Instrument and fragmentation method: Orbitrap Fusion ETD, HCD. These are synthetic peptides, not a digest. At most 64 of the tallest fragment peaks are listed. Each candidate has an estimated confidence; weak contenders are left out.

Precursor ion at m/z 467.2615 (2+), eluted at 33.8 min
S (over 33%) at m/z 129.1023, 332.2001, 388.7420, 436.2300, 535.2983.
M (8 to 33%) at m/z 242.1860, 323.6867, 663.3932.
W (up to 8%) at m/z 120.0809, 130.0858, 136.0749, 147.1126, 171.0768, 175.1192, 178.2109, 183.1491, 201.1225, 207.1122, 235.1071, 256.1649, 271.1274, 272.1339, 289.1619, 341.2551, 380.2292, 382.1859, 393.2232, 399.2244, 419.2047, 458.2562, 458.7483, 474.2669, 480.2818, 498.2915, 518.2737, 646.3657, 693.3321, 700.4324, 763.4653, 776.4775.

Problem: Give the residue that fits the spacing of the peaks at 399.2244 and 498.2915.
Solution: A residue mass of 99.0684, that of valine (V), matches the observed gap of 99.0671.

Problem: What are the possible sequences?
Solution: [Acetyl]-DIKVFNR (very likely)

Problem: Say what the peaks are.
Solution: 535.2983: y4; 388.7420: y6^2; 436.2300: y3; 332.2001: y5^2; 663.3932: y5; 242.1860: internal-IK; 323.6867: y5-NH3^2; 175.1192: y1; 498.2915: b4; 458.7483: precursor-NH3^2; 120.0809: F immonium; 289.1619: y2; 458.2562: precursor-H2O^2; 272.1339: y2-NH3; 646.3657: y5-NH3; 480.2818: b4-H2O; 341.2551: internal-IKV; 776.4775: y6; 518.2737: y4-NH3; 419.2047: y3-NH3; 380.2292: y6-NH3^2; 399.2244: b3; 271.1274: b2

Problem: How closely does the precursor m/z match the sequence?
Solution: By calculation the m/z is 467.2613, which means an error of +0.5 ppm.